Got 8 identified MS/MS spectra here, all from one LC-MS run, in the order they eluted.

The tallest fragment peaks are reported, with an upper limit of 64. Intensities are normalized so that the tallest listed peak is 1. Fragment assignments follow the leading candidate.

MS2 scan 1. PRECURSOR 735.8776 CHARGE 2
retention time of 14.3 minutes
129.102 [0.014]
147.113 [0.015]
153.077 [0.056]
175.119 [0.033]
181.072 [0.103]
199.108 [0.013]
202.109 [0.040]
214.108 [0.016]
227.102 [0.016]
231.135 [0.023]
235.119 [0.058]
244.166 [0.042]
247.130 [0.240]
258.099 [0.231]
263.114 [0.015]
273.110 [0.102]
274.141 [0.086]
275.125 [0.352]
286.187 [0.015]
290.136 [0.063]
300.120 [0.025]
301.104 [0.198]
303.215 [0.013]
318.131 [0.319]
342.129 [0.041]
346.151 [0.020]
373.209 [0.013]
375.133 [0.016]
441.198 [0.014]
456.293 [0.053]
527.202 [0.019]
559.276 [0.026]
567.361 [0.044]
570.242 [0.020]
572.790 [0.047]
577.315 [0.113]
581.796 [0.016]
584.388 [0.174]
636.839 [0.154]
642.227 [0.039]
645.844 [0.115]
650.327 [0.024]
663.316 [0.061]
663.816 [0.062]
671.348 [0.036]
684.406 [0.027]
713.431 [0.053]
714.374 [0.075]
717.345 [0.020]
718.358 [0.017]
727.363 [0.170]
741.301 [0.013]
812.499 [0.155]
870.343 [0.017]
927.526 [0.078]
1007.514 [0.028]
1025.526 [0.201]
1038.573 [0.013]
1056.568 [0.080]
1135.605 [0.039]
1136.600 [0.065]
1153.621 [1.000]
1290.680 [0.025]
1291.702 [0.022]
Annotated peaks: 1153.621: y10, 318.131: b2, 584.388: y5, 727.363: precursor-NH3^2, 812.499: y7, 636.839: y11-H2O^2, 645.844: y11^2, 577.315: y10^2, 181.072: b1, 1056.568: y9, 927.526: y8, 1136.600: y10-NH3, 290.136: a2, 235.119: int(HP), 153.077: a1, 713.431: y6, 567.361: y5-NH3, 342.129: int(PED), 1135.605: y10-H2O, 1290.680: y11, 300.120: b2-H2O, 570.242: int(PEDVE), 227.102: int(PE), 286.187: y2-NH3, 147.113: y1, 441.198: int(PEDV), 129.102: y1-H2O, 303.215: y2, 199.108: int(PE-CO)
Likeliest peptide: (carb)-HHPEDVEPALRK [99%]
Organism: Homo sapiens
Observed mass: 1469.741 Da

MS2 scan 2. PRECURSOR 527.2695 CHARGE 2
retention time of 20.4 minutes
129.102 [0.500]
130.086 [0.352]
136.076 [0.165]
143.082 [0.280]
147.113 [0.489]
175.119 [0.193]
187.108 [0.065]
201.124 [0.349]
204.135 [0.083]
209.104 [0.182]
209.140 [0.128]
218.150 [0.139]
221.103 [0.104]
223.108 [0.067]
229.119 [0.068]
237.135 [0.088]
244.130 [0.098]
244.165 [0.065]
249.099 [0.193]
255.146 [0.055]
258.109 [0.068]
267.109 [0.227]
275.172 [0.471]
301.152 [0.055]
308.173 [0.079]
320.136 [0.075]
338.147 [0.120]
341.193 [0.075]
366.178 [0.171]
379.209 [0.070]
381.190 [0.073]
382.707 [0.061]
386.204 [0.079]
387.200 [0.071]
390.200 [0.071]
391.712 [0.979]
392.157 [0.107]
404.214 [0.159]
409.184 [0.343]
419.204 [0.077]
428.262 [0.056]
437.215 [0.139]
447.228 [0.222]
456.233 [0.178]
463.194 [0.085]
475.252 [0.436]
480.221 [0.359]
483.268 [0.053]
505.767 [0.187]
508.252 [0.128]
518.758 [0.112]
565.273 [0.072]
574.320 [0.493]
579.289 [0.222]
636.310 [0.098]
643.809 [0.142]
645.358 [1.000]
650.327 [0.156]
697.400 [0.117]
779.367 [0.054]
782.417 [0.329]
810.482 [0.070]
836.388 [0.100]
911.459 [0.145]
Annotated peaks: 645.358: y7, 391.712: y8^2, 129.102: y1-H2O, 574.320: y6, 147.113: y1, 275.172: y3, 475.252: y5, 480.221: b4, 130.086: y1-NH3, 201.124: y2-NH3, 409.184: b3, 782.417: y8, 143.082: b1, 267.109: int(EH), 447.228: y9-H2O^2, 579.289: b5, 249.099: int(EH-H2O), 209.104: int(HA), 456.233: y9^2, 404.214: y4, 650.327: b6, 911.459: y9, 218.150: y2, 437.215: int(EHAV), 338.147: int(EHA), 518.758: precursor-NH3^2, 836.388: b8, 244.130: a2, 308.173: int(HAV), 386.204: y4-H2O, 320.136: int(EHA-H2O), 381.190: a3, 379.209: int(HAVA), 258.109: int(AEG), 382.707: y8-H2O^2, 779.367: b7
Likeliest peptide: (carb)-VEHAVAEGAK [99%]
Organism: Homo sapiens
Observed mass: 1052.524 Da

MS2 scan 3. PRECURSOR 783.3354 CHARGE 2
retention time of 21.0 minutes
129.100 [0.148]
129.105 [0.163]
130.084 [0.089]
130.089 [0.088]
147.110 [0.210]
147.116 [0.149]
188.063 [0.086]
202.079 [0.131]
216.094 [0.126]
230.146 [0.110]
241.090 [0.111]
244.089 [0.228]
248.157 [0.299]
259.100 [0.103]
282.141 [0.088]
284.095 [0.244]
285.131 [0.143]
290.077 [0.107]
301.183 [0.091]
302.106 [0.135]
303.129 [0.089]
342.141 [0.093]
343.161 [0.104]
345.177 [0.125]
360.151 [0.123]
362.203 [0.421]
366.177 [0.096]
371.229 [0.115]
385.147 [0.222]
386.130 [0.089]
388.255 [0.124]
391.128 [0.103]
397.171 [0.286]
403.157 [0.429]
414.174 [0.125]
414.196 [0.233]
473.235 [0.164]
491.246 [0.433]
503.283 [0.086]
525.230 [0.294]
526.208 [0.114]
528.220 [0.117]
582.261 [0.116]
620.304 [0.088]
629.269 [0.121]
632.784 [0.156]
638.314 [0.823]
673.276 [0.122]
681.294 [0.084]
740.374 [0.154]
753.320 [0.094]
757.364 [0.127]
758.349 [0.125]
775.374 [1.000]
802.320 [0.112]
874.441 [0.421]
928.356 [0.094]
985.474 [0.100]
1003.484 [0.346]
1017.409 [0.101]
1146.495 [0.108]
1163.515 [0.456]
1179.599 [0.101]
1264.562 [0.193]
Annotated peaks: 775.374: y6, 638.314: y5, 1163.515: y9, 491.246: y4, 403.157: b4, 362.203: y3, 874.441: y7, 1003.484: y8, 248.157: y2, 284.095: b3-H2O, 385.147: b4-H2O, 147.110: y1, 1264.562: y10, 473.235: y4-H2O, 632.784: y10^2, 302.106: b3, 757.364: y6-H2O, 414.174: int(HFE), 758.349: y6-NH3, 345.177: y3-NH3, 528.220: int(HFEN), 582.261: y9^2, 526.208: int(C(cam)EVH), 230.146: y2-H2O, 1146.495: y9-NH3, 391.128: int(TC(cam)E), 985.474: y8-H2O, 366.177: int(EVH), 928.356: b8, 303.129: int(SNT), 386.130: b4-NH3, 620.304: y5-H2O, 188.063: b2, 681.294: y11-NH3^2
Likeliest peptide: (carb)-GSNTC(cam)EVHFENTK [99%]
Organism: Homo sapiens
Observed mass: 1564.656 Da

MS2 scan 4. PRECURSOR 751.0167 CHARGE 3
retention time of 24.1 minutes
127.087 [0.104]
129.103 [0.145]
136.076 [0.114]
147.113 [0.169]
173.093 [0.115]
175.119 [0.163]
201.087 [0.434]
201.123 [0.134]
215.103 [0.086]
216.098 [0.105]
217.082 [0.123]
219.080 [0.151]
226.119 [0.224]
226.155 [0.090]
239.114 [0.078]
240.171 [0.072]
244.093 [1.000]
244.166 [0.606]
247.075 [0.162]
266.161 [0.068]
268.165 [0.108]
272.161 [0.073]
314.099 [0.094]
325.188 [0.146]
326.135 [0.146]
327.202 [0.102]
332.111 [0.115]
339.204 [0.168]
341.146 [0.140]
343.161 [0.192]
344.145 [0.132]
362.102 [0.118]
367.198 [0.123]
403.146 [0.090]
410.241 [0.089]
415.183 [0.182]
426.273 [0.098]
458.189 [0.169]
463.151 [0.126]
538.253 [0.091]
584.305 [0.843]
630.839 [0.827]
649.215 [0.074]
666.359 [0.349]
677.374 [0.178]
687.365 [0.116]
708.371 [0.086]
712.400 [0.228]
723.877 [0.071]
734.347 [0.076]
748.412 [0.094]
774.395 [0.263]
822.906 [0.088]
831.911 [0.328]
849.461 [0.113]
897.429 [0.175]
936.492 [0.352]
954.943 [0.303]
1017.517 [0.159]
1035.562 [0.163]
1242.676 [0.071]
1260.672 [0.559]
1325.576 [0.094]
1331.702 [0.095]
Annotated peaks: 244.093: b2, 584.305: y6, 630.839: y12^2, 244.166: y2, 1260.672: y12, 936.492: y9, 666.359: y13^2, 831.911: y16^2, 954.943: y18^2, 774.395: y15^2, 712.400: y7, 226.119: int(PQ), 343.161: b3, 677.374: int(PQVSHK), 897.429: y17^2, 147.113: y1, 458.189: b4, 1035.562: y10, 247.075: int(DM), 219.080: int(DM-CO), 326.135: int(EVD-H2O), 325.188: int(PQV), 129.103: y1-H2O, 341.146: int(PGGE), 344.145: int(EVD), 463.151: int(DMDT), 217.082: int(DT), 362.102: int(DMD), 332.111: int(DTD), 849.461: y8, 216.098: a2, 1331.702: y13, 314.099: int(DTD-H2O), 226.155: y2-H2O, 403.146: int(DTDA), 822.906: y16-H2O^2, 215.103: int(VD), 723.877: y14^2, 266.161: int(HK)
Likeliest peptide: (carb)-AEVDMDTDAPQVSHKPGGEPK [99%]
Organism: Homo sapiens
Observed mass: 2250.028 Da

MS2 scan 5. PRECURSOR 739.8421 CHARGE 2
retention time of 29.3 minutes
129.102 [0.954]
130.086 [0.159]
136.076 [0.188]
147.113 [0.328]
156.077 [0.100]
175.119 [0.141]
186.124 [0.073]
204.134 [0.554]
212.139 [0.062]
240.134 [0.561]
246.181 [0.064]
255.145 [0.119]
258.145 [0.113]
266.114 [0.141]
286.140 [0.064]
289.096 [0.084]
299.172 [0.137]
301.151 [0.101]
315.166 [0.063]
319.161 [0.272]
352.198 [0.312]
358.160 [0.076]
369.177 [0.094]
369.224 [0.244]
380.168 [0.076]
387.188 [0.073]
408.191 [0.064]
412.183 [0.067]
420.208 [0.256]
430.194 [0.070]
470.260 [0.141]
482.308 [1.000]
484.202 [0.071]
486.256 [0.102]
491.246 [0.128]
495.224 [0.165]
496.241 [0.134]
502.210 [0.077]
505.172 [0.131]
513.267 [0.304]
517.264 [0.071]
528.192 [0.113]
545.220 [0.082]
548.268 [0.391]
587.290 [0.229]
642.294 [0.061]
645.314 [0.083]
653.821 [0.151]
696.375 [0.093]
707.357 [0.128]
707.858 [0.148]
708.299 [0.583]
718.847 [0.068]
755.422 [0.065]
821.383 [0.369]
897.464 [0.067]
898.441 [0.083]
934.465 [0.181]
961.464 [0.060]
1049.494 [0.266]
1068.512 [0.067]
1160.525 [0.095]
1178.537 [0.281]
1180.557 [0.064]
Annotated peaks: 129.102: y1-H2O, 708.299: y7, 204.134: y2, 548.268: y6, 821.383: y8, 147.113: y1, 1178.537: y11, 319.161: y3, 1049.494: y10, 420.208: y4, 934.465: y9, 130.086: y1-NH3, 653.821: y12^2, 491.246: y5, 528.192: b4-NH3, 486.256: int(KEDL), 301.151: b2, 1160.525: b10, 289.096: int(C(cam)GA), 545.220: b4, 358.160: int(EDL), 186.124: y2-H2O, 430.194: b3, 412.183: b3-H2O
Likeliest peptide: (carb)-EKEDLLC(cam)GATDGK [99%]
Organism: Homo sapiens
Observed mass: 1477.670 Da

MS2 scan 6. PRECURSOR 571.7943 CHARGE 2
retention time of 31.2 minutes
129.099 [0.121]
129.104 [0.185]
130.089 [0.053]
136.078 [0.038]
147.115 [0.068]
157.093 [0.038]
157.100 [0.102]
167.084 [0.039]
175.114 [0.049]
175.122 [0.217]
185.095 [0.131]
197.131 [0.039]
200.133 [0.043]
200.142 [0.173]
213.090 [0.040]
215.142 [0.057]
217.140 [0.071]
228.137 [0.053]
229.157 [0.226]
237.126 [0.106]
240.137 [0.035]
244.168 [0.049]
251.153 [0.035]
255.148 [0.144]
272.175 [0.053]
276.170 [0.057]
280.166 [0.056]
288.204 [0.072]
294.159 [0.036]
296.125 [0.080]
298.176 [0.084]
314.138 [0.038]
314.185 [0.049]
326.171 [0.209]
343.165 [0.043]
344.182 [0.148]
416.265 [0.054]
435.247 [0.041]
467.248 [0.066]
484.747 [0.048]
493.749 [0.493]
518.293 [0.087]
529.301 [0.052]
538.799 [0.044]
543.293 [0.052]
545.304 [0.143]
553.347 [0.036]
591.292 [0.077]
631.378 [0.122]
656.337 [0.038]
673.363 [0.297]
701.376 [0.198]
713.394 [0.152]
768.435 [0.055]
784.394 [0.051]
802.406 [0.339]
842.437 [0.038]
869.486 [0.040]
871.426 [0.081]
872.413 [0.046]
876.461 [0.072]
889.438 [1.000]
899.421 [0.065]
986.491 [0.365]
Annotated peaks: 889.438: y7, 493.749: y8^2, 986.491: y8, 802.406: y6, 673.363: y5, 175.122: y1, 129.104: a1, 545.304: y4, 157.100: b1, 871.426: y7-H2O, 288.204: y2, 416.265: y3, 784.394: y6-H2O, 484.747: y8-H2O^2, 872.413: y7-NH3, 656.337: y5-NH3
Likeliest peptide: (carb)-IPSEQEQLR [99%]
Organism: Homo sapiens
Observed mass: 1141.574 Da

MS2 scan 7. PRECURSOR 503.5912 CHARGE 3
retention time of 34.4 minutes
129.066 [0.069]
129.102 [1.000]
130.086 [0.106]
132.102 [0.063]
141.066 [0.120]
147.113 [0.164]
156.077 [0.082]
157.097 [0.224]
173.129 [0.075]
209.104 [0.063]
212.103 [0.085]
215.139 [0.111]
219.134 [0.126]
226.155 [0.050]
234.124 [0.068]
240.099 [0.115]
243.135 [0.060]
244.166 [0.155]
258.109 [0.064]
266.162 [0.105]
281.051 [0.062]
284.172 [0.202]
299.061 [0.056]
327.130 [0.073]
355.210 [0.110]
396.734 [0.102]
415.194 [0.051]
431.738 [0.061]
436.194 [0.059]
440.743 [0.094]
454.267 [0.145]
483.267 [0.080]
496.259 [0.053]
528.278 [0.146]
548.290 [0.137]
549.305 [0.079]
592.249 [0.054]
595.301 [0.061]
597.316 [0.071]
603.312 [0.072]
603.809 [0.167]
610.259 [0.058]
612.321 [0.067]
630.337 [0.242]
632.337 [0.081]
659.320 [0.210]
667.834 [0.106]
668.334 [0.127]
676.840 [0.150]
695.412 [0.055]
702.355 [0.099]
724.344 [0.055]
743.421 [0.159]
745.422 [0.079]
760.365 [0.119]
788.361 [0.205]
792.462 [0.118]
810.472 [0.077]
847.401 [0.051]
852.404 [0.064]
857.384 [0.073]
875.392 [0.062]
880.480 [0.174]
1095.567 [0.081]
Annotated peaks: 129.102: a1, 630.337: y5, 157.097: b1, 284.172: y2, 880.480: y7, 603.809: y10-NH3^2, 147.113: y1, 743.421: y6, 676.840: y11^2, 548.290: y9^2, 668.334: y11-NH3^2, 240.099: int(EQ-H2O), 355.210: y3, 130.086: y1-NH3, 667.834: y11-H2O^2, 266.162: y2-H2O, 440.743: y7^2, 1095.567: y9, 483.267: y4, 603.312: y10-H2O^2, 612.321: y10^2, 258.109: int(EQ), 209.104: int(AH), 496.259: y8-NH3^2
Likeliest peptide: (carb)-IEQSQHLFQAHK [99%]
Organism: Homo sapiens
Observed mass: 1507.752 Da

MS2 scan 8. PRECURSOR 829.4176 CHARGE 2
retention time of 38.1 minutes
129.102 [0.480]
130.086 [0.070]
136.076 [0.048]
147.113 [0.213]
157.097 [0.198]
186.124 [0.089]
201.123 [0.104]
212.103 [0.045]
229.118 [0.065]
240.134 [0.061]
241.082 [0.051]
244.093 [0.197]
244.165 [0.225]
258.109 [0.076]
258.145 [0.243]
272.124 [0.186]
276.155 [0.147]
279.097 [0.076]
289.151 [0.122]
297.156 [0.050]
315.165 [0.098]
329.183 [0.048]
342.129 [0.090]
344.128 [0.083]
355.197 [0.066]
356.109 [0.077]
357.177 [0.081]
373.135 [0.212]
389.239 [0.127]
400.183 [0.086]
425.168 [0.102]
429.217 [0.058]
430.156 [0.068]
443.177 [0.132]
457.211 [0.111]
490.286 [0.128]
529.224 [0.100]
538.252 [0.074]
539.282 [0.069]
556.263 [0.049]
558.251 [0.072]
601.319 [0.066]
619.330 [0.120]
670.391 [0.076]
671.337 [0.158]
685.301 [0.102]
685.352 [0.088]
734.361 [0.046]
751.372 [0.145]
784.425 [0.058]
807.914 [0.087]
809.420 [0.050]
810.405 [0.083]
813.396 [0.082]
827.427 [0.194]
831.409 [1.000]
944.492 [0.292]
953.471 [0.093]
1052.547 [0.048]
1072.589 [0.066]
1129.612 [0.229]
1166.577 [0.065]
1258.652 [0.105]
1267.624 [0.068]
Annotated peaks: 831.409: y7, 129.102: a1, 944.492: y8, 258.145: y2-H2O, 1129.612: y10, 147.113: y1, 373.135: int(DQE), 157.097: b1, 244.093: int(DQ), 827.427: b7, 272.124: b2, 276.155: y2, 751.372: y13^2, 443.177: int(PDET), 490.286: y4, 389.239: y3, 619.330: y5, 1258.652: y11, 685.301: int(PDETLE), 529.224: b4, 315.165: int(EGK), 342.129: int(PDE), 186.124: int(GK), 685.352: y12-NH3^2, 400.183: b3, 810.405: b7-NH3, 813.396: y7-H2O, 258.109: int(QE), 130.086: y1-NH3, 430.156: int(DQEG), 1072.589: y9, 601.319: y5-H2O, 809.420: b7-H2O, 297.156: int(EGK-H2O), 556.263: int(PDETL), 734.361: y6
Likeliest peptide: (carb)-IDQEGKIPDETLEK [99%]
Organism: Homo sapiens
Observed mass: 1656.821 Da

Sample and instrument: Source organism: Homo sapiens. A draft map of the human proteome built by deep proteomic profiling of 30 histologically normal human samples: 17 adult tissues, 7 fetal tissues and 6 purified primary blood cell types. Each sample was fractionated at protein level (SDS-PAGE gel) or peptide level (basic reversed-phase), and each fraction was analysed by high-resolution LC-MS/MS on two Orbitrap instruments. The sample: clinical group: histologically normal; time: adult; material: monocytes; extract: basic reversed-phase peptide fractionation; method: basic reversed-phase fractionation, LTQ Orbitrap Elite; fraction: 11. Proteins were proteolysed with trypsin. Peptide fragmentation: HCD.